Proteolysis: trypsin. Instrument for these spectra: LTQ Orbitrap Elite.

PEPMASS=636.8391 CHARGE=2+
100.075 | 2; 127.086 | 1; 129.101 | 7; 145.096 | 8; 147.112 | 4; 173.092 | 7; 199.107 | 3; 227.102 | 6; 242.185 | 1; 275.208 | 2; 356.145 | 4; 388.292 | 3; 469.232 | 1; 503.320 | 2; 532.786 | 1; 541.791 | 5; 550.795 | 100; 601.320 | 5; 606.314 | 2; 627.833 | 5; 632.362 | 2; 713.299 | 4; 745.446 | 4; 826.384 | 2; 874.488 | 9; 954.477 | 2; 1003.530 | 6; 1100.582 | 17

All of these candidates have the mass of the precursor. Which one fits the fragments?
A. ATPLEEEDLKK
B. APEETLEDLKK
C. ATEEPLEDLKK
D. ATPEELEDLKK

ATPEELEDLKK, choice D. Counting the matched b and y ions gives 10 for A, 7 for B, 10 for C and 12 for D.

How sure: 0.99
Ion assignments: 550.795 y9²⁺; 1100.582 y9; 874.488 y7; 145.096 a2; 173.092 b2; 129.101 y1-H2O; 1003.530 y8; 227.102 internal PE; 627.833 parent-H2O²⁺; 601.320 y10²⁺; 541.791 y9-H2O²⁺; 745.446 y6; 713.299 internal PEELED; 147.112 y1; 356.145 internal PEE; 199.107 internal TP; 388.292 y3; 632.362 y5; 503.320 y4; 275.208 y2; 469.232 internal PEEL; 242.185 internal LK